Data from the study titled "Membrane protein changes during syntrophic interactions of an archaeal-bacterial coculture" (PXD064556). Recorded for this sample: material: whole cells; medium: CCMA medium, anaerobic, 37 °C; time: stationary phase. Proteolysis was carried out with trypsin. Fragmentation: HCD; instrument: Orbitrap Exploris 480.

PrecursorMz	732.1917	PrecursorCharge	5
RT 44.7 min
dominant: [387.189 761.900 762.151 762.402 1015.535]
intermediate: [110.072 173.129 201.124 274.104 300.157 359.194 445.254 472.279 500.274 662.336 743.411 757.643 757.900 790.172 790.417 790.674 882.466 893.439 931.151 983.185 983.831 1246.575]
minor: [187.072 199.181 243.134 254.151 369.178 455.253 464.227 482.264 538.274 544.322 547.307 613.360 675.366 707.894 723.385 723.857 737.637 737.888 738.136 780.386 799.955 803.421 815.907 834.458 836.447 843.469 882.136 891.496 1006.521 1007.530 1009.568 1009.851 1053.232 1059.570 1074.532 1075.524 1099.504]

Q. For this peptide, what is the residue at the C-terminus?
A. Arginine, symbol R.

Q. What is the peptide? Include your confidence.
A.
- ISGELLPGVFHVSARAIAAHALSIFGDHQDVMAAR - confident

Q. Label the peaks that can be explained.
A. y5 547.307, y6 +D 662.336, y8^2 +HQ 464.227, y10 +GD 1099.504, y11 +F 1246.575, y13^2 +SI 723.857, y14^2 +L 780.386, y15^2 +A 815.907, y23^3 803.421, y24^3 +V 836.447, y25^3 +H 882.136, y26^3 +F 931.151, y28^3 +GV 983.185, y29^3 +P 1015.535, y30^3 +L 1053.232, b2 +IS 201.124, b4 +GE 387.189, b5 +L 500.274, b6 +L 613.360, b4-H2O 369.178, b5-H2O 482.264, a2 173.129, a4 359.194, a5 472.279, int. PGV 254.151, int. SGE 274.104, int. GEL 300.157, imm H 110.072, y25^3 13C 882.466
Looks chimeric with: DVPPHETAQVIISMMVGVNR (3+), giving y4 445.254, y5 544.322, y6 675.366, y8 893.439, y9 1006.521, b10 1074.532